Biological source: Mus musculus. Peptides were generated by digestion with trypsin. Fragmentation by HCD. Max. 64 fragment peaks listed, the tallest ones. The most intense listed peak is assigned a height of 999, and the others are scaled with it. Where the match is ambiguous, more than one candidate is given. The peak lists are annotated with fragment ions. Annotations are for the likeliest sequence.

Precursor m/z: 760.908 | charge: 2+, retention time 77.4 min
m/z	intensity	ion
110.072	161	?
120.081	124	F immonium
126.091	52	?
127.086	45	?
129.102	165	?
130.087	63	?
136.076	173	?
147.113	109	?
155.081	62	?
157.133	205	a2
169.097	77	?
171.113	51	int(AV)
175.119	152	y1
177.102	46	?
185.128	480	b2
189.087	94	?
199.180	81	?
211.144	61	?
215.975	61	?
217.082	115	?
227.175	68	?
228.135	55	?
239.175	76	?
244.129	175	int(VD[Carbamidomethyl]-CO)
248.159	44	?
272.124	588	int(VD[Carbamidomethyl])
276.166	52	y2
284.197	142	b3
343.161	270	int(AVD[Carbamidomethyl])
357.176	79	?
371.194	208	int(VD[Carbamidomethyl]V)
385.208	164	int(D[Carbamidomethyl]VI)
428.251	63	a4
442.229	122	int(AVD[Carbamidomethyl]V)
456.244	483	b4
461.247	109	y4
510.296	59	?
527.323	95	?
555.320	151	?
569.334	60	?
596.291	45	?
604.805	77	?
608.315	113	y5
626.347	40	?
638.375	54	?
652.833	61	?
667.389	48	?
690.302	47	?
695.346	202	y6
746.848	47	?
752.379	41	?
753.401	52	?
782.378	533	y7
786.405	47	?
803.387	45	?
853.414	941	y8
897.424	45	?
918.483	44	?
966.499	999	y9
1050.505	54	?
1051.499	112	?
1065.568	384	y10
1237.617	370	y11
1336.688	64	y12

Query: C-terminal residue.
R = arginine.

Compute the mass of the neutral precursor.
1519.801 Da, found by subtracting 1.00728 from the m/z and multiplying the difference by 2.

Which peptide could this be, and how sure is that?
* LAVD[Carbamidomethyl]VIASSFGQTR: probable